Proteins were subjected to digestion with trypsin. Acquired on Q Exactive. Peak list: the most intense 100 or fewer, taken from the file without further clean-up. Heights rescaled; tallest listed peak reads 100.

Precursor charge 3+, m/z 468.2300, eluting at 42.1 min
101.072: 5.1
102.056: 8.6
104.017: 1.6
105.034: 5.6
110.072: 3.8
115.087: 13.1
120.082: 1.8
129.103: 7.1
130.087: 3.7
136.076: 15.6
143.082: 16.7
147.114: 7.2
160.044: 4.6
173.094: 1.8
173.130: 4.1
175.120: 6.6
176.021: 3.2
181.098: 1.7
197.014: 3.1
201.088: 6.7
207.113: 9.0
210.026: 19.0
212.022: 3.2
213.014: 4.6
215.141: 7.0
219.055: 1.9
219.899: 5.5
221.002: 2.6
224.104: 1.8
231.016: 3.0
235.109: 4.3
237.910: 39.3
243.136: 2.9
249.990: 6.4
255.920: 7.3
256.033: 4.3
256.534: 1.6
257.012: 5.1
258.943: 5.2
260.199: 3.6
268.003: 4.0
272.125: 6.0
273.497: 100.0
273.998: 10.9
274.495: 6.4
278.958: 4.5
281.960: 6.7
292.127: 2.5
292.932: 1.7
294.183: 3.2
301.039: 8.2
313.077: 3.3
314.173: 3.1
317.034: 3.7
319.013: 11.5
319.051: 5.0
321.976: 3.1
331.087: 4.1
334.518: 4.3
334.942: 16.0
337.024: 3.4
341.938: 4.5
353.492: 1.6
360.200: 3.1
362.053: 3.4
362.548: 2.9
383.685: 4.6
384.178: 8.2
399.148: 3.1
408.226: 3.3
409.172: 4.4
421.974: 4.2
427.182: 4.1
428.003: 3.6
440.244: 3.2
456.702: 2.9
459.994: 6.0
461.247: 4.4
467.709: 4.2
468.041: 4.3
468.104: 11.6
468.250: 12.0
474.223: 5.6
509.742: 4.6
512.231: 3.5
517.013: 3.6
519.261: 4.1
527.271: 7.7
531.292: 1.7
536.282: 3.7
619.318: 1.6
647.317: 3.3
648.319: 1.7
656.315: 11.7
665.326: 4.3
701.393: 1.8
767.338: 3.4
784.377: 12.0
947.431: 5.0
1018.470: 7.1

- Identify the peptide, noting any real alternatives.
  AAEIAYQESGHAR (99%)

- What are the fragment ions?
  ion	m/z
b(2)	143.082
immonium Y	136.076
a(2)	115.087
y(7)	784.377
y(6)	656.315
immonium E	102.056
y(7)-NH3++	384.178
y(5)	527.271
y(9)	1018.470
y(1)	175.120
b(3)	272.125
y(8)++	474.223
immonium Q	101.072
y(8)	947.431
y(7)-H2O++	383.685
y(9)++	509.742
immonium H	110.072
y(4)	440.244
internal AEI	314.173
b(6)	619.318

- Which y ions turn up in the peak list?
  y1, y4, y5, y6, y7, y8 and y9.

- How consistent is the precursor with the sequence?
  The m/z should be 468.2285 in theory, so the error is +3.2 ppm.